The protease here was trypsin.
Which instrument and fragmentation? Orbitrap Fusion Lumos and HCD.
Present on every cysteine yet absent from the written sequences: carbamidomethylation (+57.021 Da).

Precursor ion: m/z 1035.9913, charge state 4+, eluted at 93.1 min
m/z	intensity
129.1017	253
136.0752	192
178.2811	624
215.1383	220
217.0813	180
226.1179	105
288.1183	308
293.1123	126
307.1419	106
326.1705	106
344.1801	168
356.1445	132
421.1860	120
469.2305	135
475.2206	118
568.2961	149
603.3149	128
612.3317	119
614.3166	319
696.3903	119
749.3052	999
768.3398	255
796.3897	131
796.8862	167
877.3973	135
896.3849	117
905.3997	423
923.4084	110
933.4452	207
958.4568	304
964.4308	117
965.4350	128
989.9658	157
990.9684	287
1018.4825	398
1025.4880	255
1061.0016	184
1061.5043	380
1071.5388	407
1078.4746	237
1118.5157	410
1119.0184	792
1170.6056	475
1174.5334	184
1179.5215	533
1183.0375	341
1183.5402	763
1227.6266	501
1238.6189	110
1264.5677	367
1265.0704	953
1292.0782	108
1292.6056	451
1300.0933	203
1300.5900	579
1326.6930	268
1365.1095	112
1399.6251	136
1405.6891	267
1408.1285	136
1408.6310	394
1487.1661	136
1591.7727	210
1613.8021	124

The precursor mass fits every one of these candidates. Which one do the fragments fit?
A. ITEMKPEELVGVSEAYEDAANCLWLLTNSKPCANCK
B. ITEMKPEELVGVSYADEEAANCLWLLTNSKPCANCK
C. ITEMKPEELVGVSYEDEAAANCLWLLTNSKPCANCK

A. Count the b and y ions that match: 31 for A, 26 for B and 26 for C.

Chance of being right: 0.99
Annotated peaks:
  129.1017 y1-H2O
  136.0752 Imm-Y
  215.1383 b2
  217.0813 int. SE
  288.1183 int. SEA
  293.1123 int. YE
  307.1419 y2
  326.1705 b3-H2O
  344.1801 b3
  356.1445 int. PEE
  421.1860 y3
  469.2305 y12+++
  475.2206 b4
  568.2961 int. PEELV
  603.3149 b5
  614.3166 b11++
  749.3052 y6
  796.3897 y13++
  796.8862 y13++ M+1
  877.3973 y7
  958.4568 b8
  964.4308 y8
  965.4350 y8 M+1
  989.9658 y16++
  1025.4880 y17++
  1061.0016 y18++
  1061.5043 y18++ M+1
  1071.5388 b9
  1078.4746 y9
  1118.5157 y19++
  1119.0184 y19++ M+1
  1170.6056 b10
  1174.5334 y20-NH3++
  1179.5215 y10
  1183.0375 y20++
  1183.5402 y20++ M+1
  1227.6266 b11
  1264.5677 y21++
  1265.0704 y21++ M+1
  1292.6056 y11
  1300.0933 y22++
  1300.5900 y22++ M+1
  1326.6930 b12
  1405.6891 y12
  1408.1285 y24++
  1408.6310 y24++ M+1
  1591.7727 y13
  1613.8021 b15